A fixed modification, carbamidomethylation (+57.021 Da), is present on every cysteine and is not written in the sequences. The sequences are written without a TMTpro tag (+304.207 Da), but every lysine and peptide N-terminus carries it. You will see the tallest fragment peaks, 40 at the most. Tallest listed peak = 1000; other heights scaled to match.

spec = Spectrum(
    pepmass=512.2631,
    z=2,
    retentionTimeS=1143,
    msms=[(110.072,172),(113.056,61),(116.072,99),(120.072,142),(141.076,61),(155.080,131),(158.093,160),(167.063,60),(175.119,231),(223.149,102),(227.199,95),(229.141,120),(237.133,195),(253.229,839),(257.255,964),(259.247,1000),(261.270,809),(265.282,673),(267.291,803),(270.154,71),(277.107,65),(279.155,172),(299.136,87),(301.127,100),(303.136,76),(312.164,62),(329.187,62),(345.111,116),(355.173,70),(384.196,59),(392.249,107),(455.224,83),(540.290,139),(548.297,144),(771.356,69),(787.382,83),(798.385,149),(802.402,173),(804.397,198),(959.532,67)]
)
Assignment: DGAM[Oxidation]GPR
Chance of being right: 90%
Chemical formula: C35[13C]7H71N11[15N]2O14S
Share of listed intensity explained: 10%
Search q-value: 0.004
Residues the ladder does not order: D1-A3, G5-P6
Marked peaks: 175.119 -> y1+ | 158.093 -> y1-NH3+ | 548.297 -> b3+ | 540.290 -> y6-CH4SO+ | 392.249 -> a1+ | 312.164 -> y3-NH3+ | 329.187 -> y3+

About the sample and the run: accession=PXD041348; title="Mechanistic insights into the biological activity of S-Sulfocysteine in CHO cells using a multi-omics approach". This one is from Cricetulus griseus. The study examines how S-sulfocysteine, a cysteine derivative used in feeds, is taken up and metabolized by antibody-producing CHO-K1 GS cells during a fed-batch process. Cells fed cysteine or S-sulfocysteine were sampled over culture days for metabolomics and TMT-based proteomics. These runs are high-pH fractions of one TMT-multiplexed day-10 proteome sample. Sample details: run type: fraction series; strain: CHO-K1 GS; material: cells; extract: tryptic peptides, high pH reversed-phase fraction; fraction: fraction 2. The protease here was trypsin. MS/MS acquired on timsTOF Pro.